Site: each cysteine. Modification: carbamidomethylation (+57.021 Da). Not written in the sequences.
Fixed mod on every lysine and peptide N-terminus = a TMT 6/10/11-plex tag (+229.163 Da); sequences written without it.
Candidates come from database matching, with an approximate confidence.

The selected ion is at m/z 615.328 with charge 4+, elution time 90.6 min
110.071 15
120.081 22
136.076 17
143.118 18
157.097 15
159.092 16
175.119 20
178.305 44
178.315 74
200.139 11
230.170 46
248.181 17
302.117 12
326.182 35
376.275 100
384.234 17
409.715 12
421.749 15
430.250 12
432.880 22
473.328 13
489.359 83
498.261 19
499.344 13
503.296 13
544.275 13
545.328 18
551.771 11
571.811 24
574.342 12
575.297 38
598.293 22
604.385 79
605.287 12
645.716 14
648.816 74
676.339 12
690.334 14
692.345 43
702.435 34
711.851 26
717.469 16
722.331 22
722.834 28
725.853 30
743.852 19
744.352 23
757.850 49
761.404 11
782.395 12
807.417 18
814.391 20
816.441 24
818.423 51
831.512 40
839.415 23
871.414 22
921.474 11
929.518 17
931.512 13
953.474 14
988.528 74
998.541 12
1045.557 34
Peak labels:
| m/z | ion |
|---|---|
| 120.081 | imm(F) |
| 230.170 | tag ion |
| 302.117 | internal PGM(+15.99) |
| 376.275 | y1 |
| 430.250 | b2 |
| 489.359 | y2 |
| 498.261 | b6^2+ |
| 575.297 | b8^2+ |
| 604.385 | y3 |
| 648.816 | b9^2+ |
| 692.345 | b4 |
| 717.469 | y4 |
| 722.331 | b10^2+ |
| 722.834 | b10^2+ M+1 |
| 757.850 | b11^2+ |
| 814.391 | b12^2+ |
| 831.512 | y5 |
| 839.415 | b5 |
| 871.414 | b13^2+ |
Putative peptide: EAFDFRPGM(+15.99)M(+15.99)AINLDLK (0.99)
Mods: oxidation on M9 and oxidation on M10; Molecular formula: C104[13C]8H178N24[15N]2O31S2; Theoretical neutral mass: 2457.2802 Da; Cleavages seen: 13 of 16; Taxon: Arabidopsis thaliana; Neutral mass: 2457.283 Da

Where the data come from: The analysed material came from Arabidopsis thaliana. Sample conditions: strain: Col-4; material: seedlings; genotype: wild type; medium: half-strength Murashige and Skoog, 1% sucrose, agar; fraction: 5. Digested with trypsin. MS/MS on Orbitrap Fusion Lumos, fragmentation by HCD.